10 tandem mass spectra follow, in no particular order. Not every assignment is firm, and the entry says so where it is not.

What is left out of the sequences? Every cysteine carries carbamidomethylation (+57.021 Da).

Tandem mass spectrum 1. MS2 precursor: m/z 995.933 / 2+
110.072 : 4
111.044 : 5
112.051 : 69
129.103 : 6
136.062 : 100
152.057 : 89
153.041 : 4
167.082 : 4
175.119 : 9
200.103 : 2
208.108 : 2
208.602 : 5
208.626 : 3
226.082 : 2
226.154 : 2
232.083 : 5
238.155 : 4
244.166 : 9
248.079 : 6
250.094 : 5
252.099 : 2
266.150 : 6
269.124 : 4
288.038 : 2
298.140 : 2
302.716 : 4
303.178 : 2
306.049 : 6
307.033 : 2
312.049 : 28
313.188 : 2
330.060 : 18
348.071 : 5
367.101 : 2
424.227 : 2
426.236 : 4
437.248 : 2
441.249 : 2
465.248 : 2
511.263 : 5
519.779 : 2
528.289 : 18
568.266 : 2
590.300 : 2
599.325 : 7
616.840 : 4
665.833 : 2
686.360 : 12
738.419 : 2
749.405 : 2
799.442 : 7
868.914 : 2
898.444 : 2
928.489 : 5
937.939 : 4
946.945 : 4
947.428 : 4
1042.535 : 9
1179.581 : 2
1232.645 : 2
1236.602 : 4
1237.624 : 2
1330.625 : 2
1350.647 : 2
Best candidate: S[+79.9663]SPTSTNGHNEISAPQQR
Match confidence: 60%
Other possibilities: SS[+79.9663]PTSTNGHNEISAPQQR (35%)
Peaks accounted for under the best match: 175.119 -> y1+, 303.178 -> y2+, 528.289 -> y4+, 599.325 -> y5+, 686.360 -> y6+, 799.442 -> y7+, 928.489 -> y8+, 1042.535 -> y9+, 1179.581 -> y10+, 590.300 -> y10++, 1236.602 -> y11+, 1350.647 -> y12+, 868.914 -> y16++, 511.263 -> y4-NH3+, 946.945 -> precursor-H3PO4++, 110.072 -> Imm-H

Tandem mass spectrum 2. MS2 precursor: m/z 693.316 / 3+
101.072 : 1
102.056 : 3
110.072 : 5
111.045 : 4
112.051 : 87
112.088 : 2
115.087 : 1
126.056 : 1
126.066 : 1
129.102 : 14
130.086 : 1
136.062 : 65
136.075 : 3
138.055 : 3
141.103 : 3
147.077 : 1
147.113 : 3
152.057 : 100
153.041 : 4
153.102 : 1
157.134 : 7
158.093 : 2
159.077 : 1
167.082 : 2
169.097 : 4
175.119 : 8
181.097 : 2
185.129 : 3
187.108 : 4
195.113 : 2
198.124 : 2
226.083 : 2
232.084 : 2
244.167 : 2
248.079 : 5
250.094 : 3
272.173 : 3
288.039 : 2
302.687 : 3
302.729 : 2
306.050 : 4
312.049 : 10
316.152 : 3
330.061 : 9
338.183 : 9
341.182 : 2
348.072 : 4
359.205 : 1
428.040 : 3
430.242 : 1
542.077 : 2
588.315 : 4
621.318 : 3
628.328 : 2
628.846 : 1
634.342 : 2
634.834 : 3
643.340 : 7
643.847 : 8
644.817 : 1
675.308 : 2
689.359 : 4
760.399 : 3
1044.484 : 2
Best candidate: ALDNVKS[+79.9663]ASGS[+79.9663]KATSAAPSR
Match confidence: 35%
Other possibilities: ALDNVKSAS[+79.9663]GS[+79.9663]KATSAAPSR (30%); ALDNVKS[+79.9663]AS[+79.9663]GSKATSAAPSR (25%)
Peaks accounted for under the best match: 175.119 -> y1+, 359.205 -> y3+, 430.242 -> y4+, 588.315 -> y6+, 689.359 -> y7+, 760.399 -> y8+, 185.129 -> b2+, 158.093 -> y1-NH3+, 157.134 -> a2+, 112.088 -> Imm-R-NH3

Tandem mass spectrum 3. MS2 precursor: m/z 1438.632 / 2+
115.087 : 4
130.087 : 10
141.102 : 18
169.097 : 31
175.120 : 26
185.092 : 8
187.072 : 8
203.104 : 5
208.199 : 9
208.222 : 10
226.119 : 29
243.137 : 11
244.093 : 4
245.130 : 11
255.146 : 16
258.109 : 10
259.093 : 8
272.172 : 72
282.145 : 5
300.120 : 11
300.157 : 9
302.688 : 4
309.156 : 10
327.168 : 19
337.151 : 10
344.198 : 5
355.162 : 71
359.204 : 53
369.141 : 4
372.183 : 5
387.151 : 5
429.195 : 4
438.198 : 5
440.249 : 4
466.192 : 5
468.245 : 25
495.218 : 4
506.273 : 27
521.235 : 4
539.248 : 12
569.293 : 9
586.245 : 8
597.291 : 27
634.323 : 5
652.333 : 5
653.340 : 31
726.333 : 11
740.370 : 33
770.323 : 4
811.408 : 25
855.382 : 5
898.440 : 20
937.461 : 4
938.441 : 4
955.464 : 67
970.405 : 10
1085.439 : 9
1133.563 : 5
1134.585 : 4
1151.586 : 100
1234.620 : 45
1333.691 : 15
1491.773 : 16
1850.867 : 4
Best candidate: TTPAGELEEEDDGTVT[+79.9663]PVGSASFFSPR
Match confidence: 99%
Peaks accounted for: 175.120 -> y1+, 272.172 -> y2+, 359.204 -> y3+, 506.273 -> y4+, 653.340 -> y5+, 740.370 -> y6+, 811.408 -> y7+, 898.440 -> y8+, 955.464 -> y9+, 1151.586 -> y11+, 203.104 -> b2+, 300.157 -> b3+, 255.146 -> y2-NH3+, 937.461 -> y9-H2O+, 938.441 -> y9-NH3+, 1133.563 -> y11-H2O+, 1234.620 -> y12-H3PO4+, 1333.691 -> y13-H3PO4+, 1491.773 -> y15-H3PO4+, 1850.867 -> y18-H3PO4+, 185.092 -> b2-H2O+, 282.145 -> b3-H2O+, 539.248 -> b6-H2O+, 652.333 -> b7-H2O+, 141.102 -> internal PA-CO, 169.097 -> internal PA, 187.072 -> internal GE, 226.119 -> internal PAG, 258.109 -> internal AGE, 259.093 -> internal EE, 327.168 -> internal TPAG, 355.162 -> internal PAGE, 429.195 -> internal GELE, 468.245 -> internal PAGEL, 597.291 -> internal PAGELE

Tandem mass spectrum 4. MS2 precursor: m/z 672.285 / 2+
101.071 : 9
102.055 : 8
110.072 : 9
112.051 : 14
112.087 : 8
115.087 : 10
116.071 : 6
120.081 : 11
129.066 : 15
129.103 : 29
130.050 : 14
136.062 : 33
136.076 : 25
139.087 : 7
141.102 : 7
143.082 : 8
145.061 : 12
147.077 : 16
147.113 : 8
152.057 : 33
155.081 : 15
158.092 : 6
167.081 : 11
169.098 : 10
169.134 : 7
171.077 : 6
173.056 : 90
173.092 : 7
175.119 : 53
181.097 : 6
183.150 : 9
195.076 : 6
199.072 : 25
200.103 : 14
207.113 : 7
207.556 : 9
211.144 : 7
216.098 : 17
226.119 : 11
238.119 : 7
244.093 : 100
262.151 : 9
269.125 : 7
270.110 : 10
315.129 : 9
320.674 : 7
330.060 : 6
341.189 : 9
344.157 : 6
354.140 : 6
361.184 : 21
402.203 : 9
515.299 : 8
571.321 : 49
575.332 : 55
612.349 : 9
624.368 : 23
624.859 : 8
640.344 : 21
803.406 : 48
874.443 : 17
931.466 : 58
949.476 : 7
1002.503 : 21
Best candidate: DGAAGAYS[+79.9663]PLGER
Match confidence: 99%
Peaks accounted for: 175.119 -> y1+, 361.184 -> y3+, 571.321 -> y5+, 173.056 -> b2+, 244.093 -> b3+, 315.129 -> b4+, 158.092 -> y1-NH3+, 344.157 -> y3-NH3+, 640.344 -> y6-H3PO4+, 320.674 -> y6-H3PO4++, 803.406 -> y7-H3PO4+, 402.203 -> y7-H3PO4++, 874.443 -> y8-H3PO4+, 931.466 -> y9-H3PO4+, 1002.503 -> y10-H3PO4+, 354.140 -> b5-H2O+, 145.061 -> a2+, 216.098 -> a3+, 101.071 -> internal GA-CO, 115.087 -> internal AA-CO, 129.066 -> internal GA, 143.082 -> internal AA, 183.150 -> internal PL-CO, 200.103 -> internal GAA, 211.144 -> internal PL, 102.055 -> Imm-E, 112.087 -> Imm-R-NH3, 136.076 -> Imm-Y

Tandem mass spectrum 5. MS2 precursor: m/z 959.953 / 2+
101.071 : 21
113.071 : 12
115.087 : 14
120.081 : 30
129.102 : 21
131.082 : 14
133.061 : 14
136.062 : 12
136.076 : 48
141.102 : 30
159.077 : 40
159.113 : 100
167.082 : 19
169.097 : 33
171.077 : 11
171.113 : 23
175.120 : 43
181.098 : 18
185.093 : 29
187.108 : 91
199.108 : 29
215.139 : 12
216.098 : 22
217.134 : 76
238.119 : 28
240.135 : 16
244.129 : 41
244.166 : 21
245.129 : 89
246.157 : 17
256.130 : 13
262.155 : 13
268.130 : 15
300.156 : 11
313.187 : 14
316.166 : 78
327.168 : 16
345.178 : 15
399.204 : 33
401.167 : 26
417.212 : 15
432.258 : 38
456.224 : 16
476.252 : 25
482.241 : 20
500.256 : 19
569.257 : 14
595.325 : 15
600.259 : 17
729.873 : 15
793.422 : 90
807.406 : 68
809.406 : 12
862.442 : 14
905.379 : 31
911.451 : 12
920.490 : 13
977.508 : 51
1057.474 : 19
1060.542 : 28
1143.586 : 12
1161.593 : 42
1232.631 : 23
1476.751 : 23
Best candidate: SVGTPFATT[+79.9663]PSPTYSVAR
Match confidence: 95%
Peaks accounted for: 175.120 -> y1+, 246.157 -> y2+, 432.258 -> y4+, 595.325 -> y5+, 793.422 -> y7+, 977.508 -> y9+, 187.108 -> b2+, 244.129 -> b3+, 345.178 -> b4+, 862.442 -> y8-H2O+, 1060.542 -> y10-H3PO4+, 1161.593 -> y11-H3PO4+, 1232.631 -> y12-H3PO4+, 1476.751 -> y14-H3PO4+, 169.097 -> b2-H2O+, 327.168 -> b4-H2O+, 159.113 -> a2+, 131.082 -> internal GT-CO, 159.077 -> internal GT, 167.082 -> internal PS-H2O, 171.113 -> internal VA, 181.098 -> internal TP-H2O, 185.093 -> internal PS, 199.108 -> internal TP, 217.134 -> internal PF-CO, 238.119 -> internal GTP-H2O, 245.129 -> internal PF, 256.130 -> internal GTP, 316.166 -> internal PFA, 417.212 -> internal TPFA, 120.081 -> Imm-F, 136.076 -> Imm-Y

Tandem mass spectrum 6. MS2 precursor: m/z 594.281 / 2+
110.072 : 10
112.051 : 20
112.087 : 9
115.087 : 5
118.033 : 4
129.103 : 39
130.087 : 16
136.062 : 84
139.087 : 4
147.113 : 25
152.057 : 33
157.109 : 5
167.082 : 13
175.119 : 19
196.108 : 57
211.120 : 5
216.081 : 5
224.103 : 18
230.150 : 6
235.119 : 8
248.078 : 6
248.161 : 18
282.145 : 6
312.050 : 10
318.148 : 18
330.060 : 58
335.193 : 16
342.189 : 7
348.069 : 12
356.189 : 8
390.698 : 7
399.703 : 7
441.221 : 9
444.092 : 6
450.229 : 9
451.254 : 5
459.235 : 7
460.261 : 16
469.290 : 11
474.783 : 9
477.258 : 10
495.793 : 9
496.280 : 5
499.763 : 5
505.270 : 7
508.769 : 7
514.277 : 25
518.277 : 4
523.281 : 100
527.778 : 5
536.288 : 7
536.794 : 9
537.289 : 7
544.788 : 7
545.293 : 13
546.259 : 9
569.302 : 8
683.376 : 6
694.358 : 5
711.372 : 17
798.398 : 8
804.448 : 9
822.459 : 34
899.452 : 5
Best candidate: TS[+79.9663]PPRPHSTK
Match confidence: 75%
Other possibilities: T[+79.9663]SPPRPHSTK (25%)
Peaks accounted for under the best match: 147.113 -> y1+, 248.161 -> y2+, 335.193 -> y3+, 569.302 -> y5+, 822.459 -> y7+, 460.261 -> y8++, 129.103 -> y1-H2O+, 130.087 -> y1-NH3+, 230.150 -> y2-H2O+, 804.448 -> y7-H2O+, 451.254 -> y8-H2O++, 545.293 -> precursor-H3PO4++, 110.072 -> Imm-H, 112.087 -> Imm-R-NH3

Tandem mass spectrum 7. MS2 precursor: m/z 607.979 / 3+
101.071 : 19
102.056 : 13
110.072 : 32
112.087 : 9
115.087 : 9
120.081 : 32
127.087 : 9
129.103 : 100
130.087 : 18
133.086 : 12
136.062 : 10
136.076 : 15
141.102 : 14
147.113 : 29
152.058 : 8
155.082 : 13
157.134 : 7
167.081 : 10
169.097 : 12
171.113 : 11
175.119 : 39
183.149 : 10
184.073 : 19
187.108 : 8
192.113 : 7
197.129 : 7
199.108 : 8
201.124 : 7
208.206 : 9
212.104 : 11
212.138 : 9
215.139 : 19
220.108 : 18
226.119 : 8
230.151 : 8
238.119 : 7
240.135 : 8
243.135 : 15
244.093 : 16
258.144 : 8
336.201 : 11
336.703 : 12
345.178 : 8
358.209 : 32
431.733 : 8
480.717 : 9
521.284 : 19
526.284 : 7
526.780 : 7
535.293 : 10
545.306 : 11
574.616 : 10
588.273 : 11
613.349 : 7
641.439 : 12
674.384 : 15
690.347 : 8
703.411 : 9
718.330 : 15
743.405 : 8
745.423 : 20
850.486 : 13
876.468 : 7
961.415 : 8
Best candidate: QGRT[+79.9663]LVQDVASTKPNK
Match confidence: 90%
Peaks accounted for: 147.113 -> y1+, 358.209 -> y3+, 674.384 -> y6+, 745.423 -> y7+, 129.103 -> y1-H2O+, 130.087 -> y1-NH3+, 535.293 -> y10-H2O++, 718.330 -> b6-NH3+, 961.415 -> b8-NH3+, 480.717 -> b8-H2O++, 101.071 -> a1+, 112.087 -> Imm-R-NH3

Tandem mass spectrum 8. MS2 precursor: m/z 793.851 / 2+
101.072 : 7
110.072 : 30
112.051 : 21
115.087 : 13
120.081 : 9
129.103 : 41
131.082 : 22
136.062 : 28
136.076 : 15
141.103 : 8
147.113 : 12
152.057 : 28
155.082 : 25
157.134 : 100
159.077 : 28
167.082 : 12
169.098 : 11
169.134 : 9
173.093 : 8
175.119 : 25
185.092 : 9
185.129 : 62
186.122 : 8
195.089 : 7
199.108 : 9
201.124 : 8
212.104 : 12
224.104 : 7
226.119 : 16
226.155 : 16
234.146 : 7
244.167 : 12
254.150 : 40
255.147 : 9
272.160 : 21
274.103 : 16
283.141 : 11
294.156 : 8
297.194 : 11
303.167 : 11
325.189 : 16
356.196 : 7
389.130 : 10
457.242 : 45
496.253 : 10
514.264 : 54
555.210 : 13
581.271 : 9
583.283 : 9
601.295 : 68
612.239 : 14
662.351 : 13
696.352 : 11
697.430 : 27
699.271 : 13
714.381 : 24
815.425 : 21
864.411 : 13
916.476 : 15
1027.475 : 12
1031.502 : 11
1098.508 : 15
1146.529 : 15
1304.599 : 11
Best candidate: ALSADDTTLSGPGS[+79.9663]SK
Match confidence: 90%
Other possibilities: ALSADDTTLSGPGSS[+79.9663]K (10%)
Peaks accounted for under the best match: 147.113 -> y1+, 234.146 -> y2+, 555.210 -> y5+, 612.239 -> y6+, 699.271 -> y7+, 185.129 -> b2+, 272.160 -> b3+, 129.103 -> y1-H2O+, 303.167 -> y3-H3PO4+, 457.242 -> y5-H3PO4+, 514.264 -> y6-H3PO4+, 601.295 -> y7-H3PO4+, 714.381 -> y8-H3PO4+, 815.425 -> y9-H3PO4+, 916.476 -> y10-H3PO4+, 1031.502 -> y11-H3PO4+, 1146.529 -> y12-H3PO4+, 1304.599 -> y14-H3PO4+, 254.150 -> b3-H2O+, 325.189 -> b4-H2O+, 157.134 -> a2+, 244.167 -> a3+, 131.082 -> internal SA-CO, 155.082 -> internal GP, 159.077 -> internal SA, 201.124 -> internal LS, 212.104 -> internal GPG, 274.103 -> internal SAD, 389.130 -> internal SADD

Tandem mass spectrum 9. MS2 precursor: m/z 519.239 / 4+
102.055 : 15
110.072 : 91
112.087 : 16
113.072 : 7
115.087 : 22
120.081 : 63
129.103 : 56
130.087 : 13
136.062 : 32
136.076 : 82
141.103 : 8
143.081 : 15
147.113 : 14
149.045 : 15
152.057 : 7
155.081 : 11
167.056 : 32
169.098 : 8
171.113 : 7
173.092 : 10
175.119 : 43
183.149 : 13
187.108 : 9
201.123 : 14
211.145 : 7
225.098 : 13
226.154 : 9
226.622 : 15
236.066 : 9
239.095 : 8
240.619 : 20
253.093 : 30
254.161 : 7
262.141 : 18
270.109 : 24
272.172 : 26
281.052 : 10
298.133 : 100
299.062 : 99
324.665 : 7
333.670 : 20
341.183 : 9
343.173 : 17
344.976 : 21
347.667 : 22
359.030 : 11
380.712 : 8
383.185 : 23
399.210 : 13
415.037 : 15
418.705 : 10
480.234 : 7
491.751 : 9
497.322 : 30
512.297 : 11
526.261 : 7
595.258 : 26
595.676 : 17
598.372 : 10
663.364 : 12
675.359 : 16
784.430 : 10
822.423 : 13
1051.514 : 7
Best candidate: RADHDVAAASS[+79.9663]EGETPKPR
Match confidence: 85%
Other possibilities: RADHDVAAAS[+79.9663]SEGETPKPR (10%)
Peaks accounted for under the best match: 175.119 -> y1+, 272.172 -> y2+, 497.322 -> y4+, 598.372 -> y5+, 784.430 -> y7+, 343.173 -> b3+, 480.234 -> b4+, 240.619 -> b4++, 595.258 -> b5+, 298.133 -> b5++, 347.667 -> b6++, 383.185 -> b7++, 418.705 -> b8++, 254.161 -> y2-H2O+, 491.751 -> y9-H3PO4++, 102.055 -> Imm-E, 110.072 -> Imm-H, 112.087 -> Imm-R-NH3

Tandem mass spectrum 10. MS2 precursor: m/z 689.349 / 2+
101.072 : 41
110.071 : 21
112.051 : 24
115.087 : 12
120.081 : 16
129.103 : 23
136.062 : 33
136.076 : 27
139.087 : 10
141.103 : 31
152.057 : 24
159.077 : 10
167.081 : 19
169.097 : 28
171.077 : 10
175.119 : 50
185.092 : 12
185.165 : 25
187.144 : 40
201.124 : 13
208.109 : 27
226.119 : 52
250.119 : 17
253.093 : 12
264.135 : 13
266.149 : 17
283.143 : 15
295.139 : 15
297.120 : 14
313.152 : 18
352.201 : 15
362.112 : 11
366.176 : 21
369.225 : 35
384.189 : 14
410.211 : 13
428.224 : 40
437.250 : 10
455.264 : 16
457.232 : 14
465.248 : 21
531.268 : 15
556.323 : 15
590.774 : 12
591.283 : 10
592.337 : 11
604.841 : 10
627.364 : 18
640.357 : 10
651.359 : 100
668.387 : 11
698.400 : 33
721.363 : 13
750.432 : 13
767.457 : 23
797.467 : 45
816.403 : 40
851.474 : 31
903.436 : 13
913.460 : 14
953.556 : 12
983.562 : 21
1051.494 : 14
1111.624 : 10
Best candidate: APQSVVAAKPSS[+79.9663]R
Match confidence: 60%
Other possibilities: APQSVVAAKPS[+79.9663]SR (35%)
Peaks accounted for under the best match: 175.119 -> y1+, 169.097 -> b2+, 384.189 -> b4+, 428.224 -> y4-H3PO4+, 556.323 -> y5-H3PO4+, 627.364 -> y6-H3PO4+, 698.400 -> y7-H3PO4+, 797.467 -> y8-H3PO4+, 983.562 -> y10-H3PO4+, 1111.624 -> y11-H3PO4+, 604.841 -> y12-H3PO4++, 366.176 -> b4-H2O+, 465.248 -> b5-H2O+, 141.103 -> a2+, 640.357 -> precursor-H3PO4++, 295.139 -> internal PQS-H2O, 313.152 -> internal PQS, 101.072 -> Imm-Q

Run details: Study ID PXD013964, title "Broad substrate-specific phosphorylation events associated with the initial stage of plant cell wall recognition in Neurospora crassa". Species sampled: Neurospora crassa. The digesting enzyme was trypsin. Data were collected on Q Exactive.